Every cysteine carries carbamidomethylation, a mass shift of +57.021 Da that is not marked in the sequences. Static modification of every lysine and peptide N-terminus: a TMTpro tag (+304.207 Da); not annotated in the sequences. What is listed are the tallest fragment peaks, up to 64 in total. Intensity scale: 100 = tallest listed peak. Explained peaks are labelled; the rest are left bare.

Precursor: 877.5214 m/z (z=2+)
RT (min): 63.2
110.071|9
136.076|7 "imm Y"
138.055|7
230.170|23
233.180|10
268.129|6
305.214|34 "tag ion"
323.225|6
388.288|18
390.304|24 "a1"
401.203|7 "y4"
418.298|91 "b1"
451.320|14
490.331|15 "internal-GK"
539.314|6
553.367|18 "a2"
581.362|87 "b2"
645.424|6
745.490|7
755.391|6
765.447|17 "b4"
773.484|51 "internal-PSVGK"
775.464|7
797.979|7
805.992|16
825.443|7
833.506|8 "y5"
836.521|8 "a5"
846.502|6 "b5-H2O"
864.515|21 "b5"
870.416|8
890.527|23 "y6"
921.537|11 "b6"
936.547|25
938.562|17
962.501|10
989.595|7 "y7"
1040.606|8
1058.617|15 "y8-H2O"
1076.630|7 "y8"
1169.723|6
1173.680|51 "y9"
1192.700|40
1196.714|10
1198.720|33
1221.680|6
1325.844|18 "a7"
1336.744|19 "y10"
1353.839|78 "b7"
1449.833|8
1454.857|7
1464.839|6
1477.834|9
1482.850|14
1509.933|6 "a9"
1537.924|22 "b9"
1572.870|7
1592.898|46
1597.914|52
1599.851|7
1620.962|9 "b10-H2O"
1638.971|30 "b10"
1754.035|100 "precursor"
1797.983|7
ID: LYPSVGKPSTP
Estimated probability: 0.99
Could also be: none
Mods: only the fixed ones
Molecular formula: C69[13C]14H134N14[15N]4O22
Theoretical neutral mass: 1753.0271 Da
Precursor mass error: +0.6 ppm
Bond coverage: 9 of 10
Protein match: Mitochondrial fission process protein 1 (Mtfp1, A0ABK0M5K9)
Residues: 166-176
Species: Rattus norvegicus
Order not shown by the fragments: P8-S9

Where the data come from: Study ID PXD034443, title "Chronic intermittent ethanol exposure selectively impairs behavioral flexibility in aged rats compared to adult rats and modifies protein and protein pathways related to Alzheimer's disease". Species of origin: Rattus norvegicus. Sample conditions: material: hippocampus; time: young adult (8 weeks old at start); tmt mix: ethanol gavage and water gavage rats; fraction: 17. Digestion: trypsin. Measured on Q Exactive HF.